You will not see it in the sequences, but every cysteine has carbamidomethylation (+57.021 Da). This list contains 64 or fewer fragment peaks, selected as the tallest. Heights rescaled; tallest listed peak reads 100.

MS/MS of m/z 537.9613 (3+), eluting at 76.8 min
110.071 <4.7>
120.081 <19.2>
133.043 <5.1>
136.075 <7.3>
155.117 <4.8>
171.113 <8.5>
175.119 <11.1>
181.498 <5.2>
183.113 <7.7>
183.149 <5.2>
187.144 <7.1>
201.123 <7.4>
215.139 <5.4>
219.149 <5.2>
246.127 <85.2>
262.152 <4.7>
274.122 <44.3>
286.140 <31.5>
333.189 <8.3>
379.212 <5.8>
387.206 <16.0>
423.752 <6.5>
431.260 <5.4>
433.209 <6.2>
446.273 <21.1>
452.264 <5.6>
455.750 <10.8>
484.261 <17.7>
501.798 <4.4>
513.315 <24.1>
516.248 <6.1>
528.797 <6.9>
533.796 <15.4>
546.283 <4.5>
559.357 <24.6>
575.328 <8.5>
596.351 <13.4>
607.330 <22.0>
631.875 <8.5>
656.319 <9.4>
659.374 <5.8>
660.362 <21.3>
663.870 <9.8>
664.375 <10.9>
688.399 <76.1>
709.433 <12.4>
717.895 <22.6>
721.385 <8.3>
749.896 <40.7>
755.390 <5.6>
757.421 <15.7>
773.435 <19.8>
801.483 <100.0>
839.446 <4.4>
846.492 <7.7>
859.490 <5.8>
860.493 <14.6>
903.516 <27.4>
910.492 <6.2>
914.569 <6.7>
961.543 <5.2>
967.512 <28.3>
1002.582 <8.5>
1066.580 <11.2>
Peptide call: IGDLFVGHLM[Oxidation]PQLR
Chance of being right: 99%
Next best: none
Elemental formula: C73H118N20O19S; Precursor error: +1.1 ppm; Order not shown by the fragments: L9-M10, P11-L13
Fragment ions:
- immonium H, 110.071
- immonium F, 120.081
- b2+, 171.113
- y1+, 175.119
- b3+, 286.140
- y7-CH4SO++, 423.752
- int. GDLF, 433.209
- y8-CH4SO++, 452.264
- y7++, 455.750
- y8++, 484.261
- y9-CH4SO++, 501.798
- y4+, 513.315
- y9++, 533.796
- y10-CH4SO++, 575.328
- y5-CH4SO+, 596.351
- y10++, 607.330
- y11-CH4SO++, 631.875
- y11++, 663.870
- y11++ isotope, 664.375
- y6-CH4SO+, 709.433
- y13-CH4SO++, 717.895
- y12++, 721.385
- y13++, 749.896
- y6+, 773.435
- b8+, 839.446
- y7-CH4SO+, 846.492
- y8-CH4SO+, 903.516
- y7+, 910.492
- y8+, 967.512
- y9-CH4SO+, 1002.582
- y9+, 1066.580

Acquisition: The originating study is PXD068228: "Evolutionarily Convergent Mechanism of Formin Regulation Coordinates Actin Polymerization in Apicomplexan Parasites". Taxon: Toxoplasma gondii ME49. Recorded for this sample: strain: ME49; extract: in-gel tryptic digest. Digestion protease: trypsin. Spectra from Orbitrap Eclipse.